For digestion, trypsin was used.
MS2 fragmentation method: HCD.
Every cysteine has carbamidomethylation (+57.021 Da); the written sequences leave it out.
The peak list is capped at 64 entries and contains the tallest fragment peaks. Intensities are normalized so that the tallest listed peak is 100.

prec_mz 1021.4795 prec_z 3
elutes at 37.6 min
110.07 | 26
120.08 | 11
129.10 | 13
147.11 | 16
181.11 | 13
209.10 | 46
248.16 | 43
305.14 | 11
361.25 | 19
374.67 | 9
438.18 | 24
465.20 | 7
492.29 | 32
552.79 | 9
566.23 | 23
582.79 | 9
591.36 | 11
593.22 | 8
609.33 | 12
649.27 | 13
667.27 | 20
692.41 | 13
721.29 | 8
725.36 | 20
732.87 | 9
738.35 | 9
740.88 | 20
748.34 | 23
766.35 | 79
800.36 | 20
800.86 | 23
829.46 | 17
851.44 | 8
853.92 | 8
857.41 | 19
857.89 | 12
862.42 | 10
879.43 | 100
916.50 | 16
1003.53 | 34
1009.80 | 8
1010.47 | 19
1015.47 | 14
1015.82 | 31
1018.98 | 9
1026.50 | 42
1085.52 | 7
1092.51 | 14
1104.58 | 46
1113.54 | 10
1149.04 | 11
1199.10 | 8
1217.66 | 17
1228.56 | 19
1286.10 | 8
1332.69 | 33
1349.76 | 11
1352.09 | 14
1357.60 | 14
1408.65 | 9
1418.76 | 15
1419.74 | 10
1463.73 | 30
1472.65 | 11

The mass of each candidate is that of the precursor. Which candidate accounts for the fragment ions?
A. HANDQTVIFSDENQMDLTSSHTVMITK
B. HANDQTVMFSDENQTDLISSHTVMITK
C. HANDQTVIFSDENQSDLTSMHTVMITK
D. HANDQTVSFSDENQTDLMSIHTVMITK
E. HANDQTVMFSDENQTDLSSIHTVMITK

HANDQTVIFSDENQMDLTSSHTVMITK, candidate A.

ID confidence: almost certain
Fragment matches: 879.43 b_8, 766.35 b_7, 1104.58 y_10, 209.10 b_2, 248.16 y_2, 1026.50 b_9, 1003.53 y_9, 1332.69 y_12, 492.29 y_4, 1015.82 precursor-NH3^3, 1463.73 y_13, 110.07 imm H, 438.18 b_4, 566.23 b_5, 748.34 b_7-H2O, 800.86 b_14^2+i, 800.36 b_14^2, 667.27 b_6, 361.25 y_3, 1228.56 b_11, 1010.47 y_18-NH3^2, 829.46 y_7, 1217.66 y_11, 916.50 y_8, 147.11 y_1, 1015.47 precursor-H2O^3, 1357.60 b_12, 1092.51 y_19^2, 129.10 y_1-H2O, 649.27 b_6-H2O, 181.11 a_2, 692.41 y_6, 609.33 y_11^2, 591.36 y_5, 305.14 b_3-H2O, 120.08 imm F, 1149.04 y_20^2, 1113.54 b_10, 862.42 b_8-NH3, 738.35 a_7, 552.79 y_10^2, 1018.98 y_18^2, 374.67 b_7-H2O^2, 851.44 a_8